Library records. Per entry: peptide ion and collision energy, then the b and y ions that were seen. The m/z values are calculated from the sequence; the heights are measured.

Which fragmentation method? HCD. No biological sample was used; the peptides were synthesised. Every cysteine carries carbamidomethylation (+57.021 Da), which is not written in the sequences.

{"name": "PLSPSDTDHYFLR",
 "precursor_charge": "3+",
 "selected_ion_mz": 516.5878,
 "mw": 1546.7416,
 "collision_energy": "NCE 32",
 "peak_mz": [625.794, 669.310, 735.394, 211.144, 577.267, 598.335, 1153.527, 435.271, 175.119, 951.468, 298.176, 850.421, 1066.495, 368.200, 476.238, 533.751, 1250.580, 288.203, 725.852, 425.714, 597.288, 813.362],
 "rel_int": [100, 77, 29, 27, 26, 26, 22, 17, 14, 14, 13, 13, 13, 10, 7, 7, 7, 5, 5, 2, 2, 2],
 "label": ["y10^2+", "y11^2+", "y5", "b2", "y9^2+", "y4", "y9", "y3", "y1", "y7", "b3", "y6", "y8", "y5^2+", "y7^2+", "y8^2+", "y10", "y2", "y12^2+", "y6^2+", "b6", "b8"]}

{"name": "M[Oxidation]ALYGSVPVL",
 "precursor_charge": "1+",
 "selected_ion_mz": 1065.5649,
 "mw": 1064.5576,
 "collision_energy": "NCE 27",
 "peak_mz": [738.349, 332.164, 328.223, 552.249, 495.227, 639.281, 219.080, 427.292, 934.470, 734.408, 835.402, 571.345, 847.492],
 "rel_int": [100, 56, 53, 44, 39, 34, 16, 15, 13, 11, 5, 3, 3],
 "label": ["b7", "b3", "y3", "b5", "b4", "b6", "b2", "y4", "b9", "y7", "b8", "y6", "y8"]}

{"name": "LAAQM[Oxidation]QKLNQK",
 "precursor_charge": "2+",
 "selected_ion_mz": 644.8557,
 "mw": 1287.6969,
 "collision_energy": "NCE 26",
 "peak_mz": [552.795, 588.314, 389.214, 517.277, 905.487, 185.128, 502.298, 900.497],
 "rel_int": [100, 43, 29, 29, 29, 14, 14, 14],
 "label": ["y9^2+", "y10^2+", "y3", "y8^2+", "y7", "b2", "y4", "b8"]}

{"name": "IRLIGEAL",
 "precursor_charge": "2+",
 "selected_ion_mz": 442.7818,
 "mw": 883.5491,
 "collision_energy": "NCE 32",
 "peak_mz": [682.425, 132.102, 753.462, 203.139, 553.382, 496.361, 270.192, 383.277, 771.472],
 "rel_int": [100, 51, 37, 22, 13, 12, 5, 5, 2],
 "label": ["b6", "y1", "b7", "y2", "b5", "b4", "b2", "b3", "y7"]}